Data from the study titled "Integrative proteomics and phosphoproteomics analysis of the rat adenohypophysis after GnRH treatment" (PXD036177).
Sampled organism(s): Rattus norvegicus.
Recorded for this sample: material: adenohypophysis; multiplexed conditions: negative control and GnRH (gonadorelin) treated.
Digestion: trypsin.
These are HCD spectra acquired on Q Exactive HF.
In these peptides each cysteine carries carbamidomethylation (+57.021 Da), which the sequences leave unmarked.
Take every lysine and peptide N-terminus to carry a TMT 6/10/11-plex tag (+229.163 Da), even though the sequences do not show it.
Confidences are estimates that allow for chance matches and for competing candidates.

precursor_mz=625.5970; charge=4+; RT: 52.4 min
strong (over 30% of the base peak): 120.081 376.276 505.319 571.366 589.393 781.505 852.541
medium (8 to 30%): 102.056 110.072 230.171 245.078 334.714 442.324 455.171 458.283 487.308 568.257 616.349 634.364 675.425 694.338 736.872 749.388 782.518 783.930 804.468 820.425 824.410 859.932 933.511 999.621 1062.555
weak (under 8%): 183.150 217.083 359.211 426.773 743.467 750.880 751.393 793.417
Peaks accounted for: 571.37 [b3] | 376.28 [y1] | 505.32 [y2] | 120.08 [F immonium] | 852.54 [b6] | 781.51 [b5] | 458.28 [b2] | 820.43 [y5] | 933.51 [y6] | 102.06 [E immonium] | 749.39 [y4] | 634.36 [y3] | 783.93 [b12^2] | 110.07 [H immonium] | 455.17 [internal GMHE] | 230.17 [intact tag] | 1062.56 [y7] | 999.62 [b7] | 694.34 [y10^2] | 487.31 [y2-H2O] | 616.35 [y3-H2O] | 859.93 [y13^2] | 824.41 [y12^2] | 245.08 [internal DE] | 359.21 [b1] | 750.88 [y11^2] | 217.08 [internal DE-CO]
Interpretation: EVLPLAFLGMHEIADEEK, probability 0.99
Modifications: only the fixed ones
Molecular formula: C108[13C]8H185N23[15N]2O33S
Theoretical neutral mass: 2498.3496 Da
Error: +3.7 ppm
Bond coverage: 14 of 17
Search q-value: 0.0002
Measured neutral mass: 2498.359 Da